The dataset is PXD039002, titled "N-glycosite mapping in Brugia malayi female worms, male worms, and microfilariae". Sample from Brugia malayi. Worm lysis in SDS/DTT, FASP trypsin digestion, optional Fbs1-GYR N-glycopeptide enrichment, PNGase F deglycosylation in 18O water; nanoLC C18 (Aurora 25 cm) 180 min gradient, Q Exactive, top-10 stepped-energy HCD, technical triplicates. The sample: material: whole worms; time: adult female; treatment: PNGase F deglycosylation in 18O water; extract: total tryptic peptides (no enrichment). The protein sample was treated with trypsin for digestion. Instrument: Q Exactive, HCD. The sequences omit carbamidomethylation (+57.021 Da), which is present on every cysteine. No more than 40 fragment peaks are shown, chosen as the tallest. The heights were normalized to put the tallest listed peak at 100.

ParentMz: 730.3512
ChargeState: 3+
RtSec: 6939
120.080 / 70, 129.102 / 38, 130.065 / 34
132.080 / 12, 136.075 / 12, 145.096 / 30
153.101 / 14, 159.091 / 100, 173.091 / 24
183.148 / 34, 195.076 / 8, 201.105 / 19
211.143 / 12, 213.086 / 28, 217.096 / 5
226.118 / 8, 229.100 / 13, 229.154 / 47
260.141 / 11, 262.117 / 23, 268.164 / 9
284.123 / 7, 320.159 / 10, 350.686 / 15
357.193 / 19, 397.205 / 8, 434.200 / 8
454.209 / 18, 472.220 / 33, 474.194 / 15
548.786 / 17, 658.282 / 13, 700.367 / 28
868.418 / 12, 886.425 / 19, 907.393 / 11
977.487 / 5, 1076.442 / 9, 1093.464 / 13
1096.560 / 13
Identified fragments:
120.080 immonium F
145.096 a2
159.091 immonium W
173.091 b2
201.105 internal-PM-CO
211.143 y2-H2O
213.086 internal-PD
229.100 internal-PM
229.154 y2
260.141 internal-MK
262.117 internal-FN
268.164 internal-PIG
284.123 internal-GEP
320.159 b3
350.686 y6^2+
357.193 internal-PMK
397.205 internal-PIGE
434.200 b4
472.220 internal-PMKD
474.194 internal-FNPD
548.786 y10^2+
700.367 y6
868.418 y8-H2O
886.425 y8
907.393 b8
1076.442 b9-NH3
1093.464 b9
1096.560 y10
Peptide call: TAFNPDFNWPIGEPMKDPL, 90%
PTMs: none
Formula: C102H145N23O29S
Monoisotopic mass: 2188.0299 Da
Precursor error: +0.8 ppm
Specificity: one end was not made by the enzyme
Order taken from the database: T1-A2, P5-N8, P10-I11, G12-E13, P14-D17, P18-L19